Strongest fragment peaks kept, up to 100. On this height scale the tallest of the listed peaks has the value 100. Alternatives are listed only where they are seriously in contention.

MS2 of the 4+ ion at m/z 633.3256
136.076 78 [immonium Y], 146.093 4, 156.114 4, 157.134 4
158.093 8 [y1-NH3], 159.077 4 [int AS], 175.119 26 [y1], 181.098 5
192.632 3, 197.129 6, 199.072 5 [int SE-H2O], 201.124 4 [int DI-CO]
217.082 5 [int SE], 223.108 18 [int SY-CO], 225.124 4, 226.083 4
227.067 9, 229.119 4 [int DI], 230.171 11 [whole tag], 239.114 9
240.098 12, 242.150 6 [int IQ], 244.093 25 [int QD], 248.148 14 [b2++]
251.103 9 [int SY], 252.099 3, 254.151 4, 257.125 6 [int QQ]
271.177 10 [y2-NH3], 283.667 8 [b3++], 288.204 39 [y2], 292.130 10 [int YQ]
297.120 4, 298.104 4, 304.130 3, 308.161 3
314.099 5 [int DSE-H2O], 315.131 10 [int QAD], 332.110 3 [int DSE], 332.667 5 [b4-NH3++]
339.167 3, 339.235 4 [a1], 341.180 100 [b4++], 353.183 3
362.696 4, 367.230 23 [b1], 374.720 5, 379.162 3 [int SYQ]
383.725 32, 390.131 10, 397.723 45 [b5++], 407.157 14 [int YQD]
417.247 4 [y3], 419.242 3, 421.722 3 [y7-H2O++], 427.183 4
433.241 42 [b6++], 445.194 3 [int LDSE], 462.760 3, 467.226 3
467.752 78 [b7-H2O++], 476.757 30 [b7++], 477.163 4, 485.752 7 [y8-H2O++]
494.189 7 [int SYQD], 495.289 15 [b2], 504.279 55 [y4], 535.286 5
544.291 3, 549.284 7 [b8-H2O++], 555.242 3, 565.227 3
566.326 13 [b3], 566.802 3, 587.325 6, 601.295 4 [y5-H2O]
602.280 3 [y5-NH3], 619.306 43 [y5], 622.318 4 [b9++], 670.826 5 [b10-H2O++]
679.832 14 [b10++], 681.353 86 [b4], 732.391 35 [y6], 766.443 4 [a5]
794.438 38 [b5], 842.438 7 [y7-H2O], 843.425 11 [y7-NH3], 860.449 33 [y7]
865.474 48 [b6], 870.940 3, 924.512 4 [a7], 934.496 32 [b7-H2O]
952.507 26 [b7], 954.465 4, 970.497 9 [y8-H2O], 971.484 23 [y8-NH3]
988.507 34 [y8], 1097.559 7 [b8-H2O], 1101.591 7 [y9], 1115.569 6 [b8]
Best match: [TMT6plex]-HQADIASYQDAIQQLDSELR (0.99)
Molecular formula: C105[13C]4H173N30[15N]O38; Calculated mass: 2529.2662 Da; Error: +2.8 ppm; Explained intensity: 87%; Bonds covered: 19 of 19; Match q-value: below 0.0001; Measured neutral mass: 2529.273 Da; Residues whose order the peaks leave open: none

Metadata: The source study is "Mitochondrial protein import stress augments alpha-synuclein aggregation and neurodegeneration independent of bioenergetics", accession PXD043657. The biological material was derived from Mus musculus. Recorded for this sample: material: spinal cord, Triton X-100 insoluble fraction; extract: 0.5% Triton X-100 insoluble fraction. Digestion: trypsin. Note that the instrument was Orbitrap Fusion Lumos.